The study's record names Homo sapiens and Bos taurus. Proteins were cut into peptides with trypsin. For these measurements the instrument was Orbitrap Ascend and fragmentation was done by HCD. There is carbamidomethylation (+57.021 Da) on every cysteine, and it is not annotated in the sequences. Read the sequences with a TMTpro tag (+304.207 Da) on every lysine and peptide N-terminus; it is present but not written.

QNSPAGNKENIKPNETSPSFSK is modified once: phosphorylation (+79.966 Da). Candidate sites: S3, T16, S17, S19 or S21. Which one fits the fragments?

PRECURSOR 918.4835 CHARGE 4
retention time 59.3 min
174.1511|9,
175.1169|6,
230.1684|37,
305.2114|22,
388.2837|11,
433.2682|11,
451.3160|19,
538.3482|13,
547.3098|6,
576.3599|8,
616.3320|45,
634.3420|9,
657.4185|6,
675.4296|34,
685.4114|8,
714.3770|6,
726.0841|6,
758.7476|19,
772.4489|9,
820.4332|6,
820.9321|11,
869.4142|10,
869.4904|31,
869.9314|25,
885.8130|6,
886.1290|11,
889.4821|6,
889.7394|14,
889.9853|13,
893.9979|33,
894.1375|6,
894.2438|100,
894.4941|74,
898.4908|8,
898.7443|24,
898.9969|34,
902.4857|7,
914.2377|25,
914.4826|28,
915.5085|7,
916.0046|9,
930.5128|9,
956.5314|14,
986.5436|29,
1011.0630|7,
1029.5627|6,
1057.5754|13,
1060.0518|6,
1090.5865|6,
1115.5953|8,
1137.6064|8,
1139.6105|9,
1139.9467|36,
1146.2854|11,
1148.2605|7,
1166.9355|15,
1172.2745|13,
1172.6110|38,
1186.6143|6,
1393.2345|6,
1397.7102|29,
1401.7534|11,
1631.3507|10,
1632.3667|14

It is S3, and not T16, that fits b12^3 at 758.7476, y19^3 at 986.5436 and y10 at 1397.7102. Putting the modification on S3 matches b12^3 at 758.7476, y19^3 at 986.5436 and y10 at 1397.7102; putting it on S17 does not. Placement on S3 fits y5 at 869.4904, y19^3 at 986.5436 and y10 at 1397.7102; placement on S19 does not. The modification sits at S3, so the peptide is QNS(ph)PAGNKENIKPNETSPSFSK.

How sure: firm, 99%
Marked peaks: 451.3160: y1 | 538.3482: y2 | 685.4114: y3 | 772.4489: y4 | 869.4904: y5 | 956.5314: y6 | 1057.5754: y7 | 1186.6143: y8 | 1397.7102: y10 | 915.5085: y11^2 | 930.5128: y17^3 | 986.5436: y19^3 | 433.2682: b1 | 547.3098: b2 | 1137.6064: b12^2 | 758.7476: b12^3 | 616.3320: b3-H3PO4 | 893.9979: parent-H3PO4^4 | 914.2377: parent-NH3^4 | 305.2114: intact tag | 894.2438: parent-H3PO4^4+i | 894.4941: parent-H3PO4^4+2i | 914.4826: parent-NH3^4+i | 916.0046: y11^2+i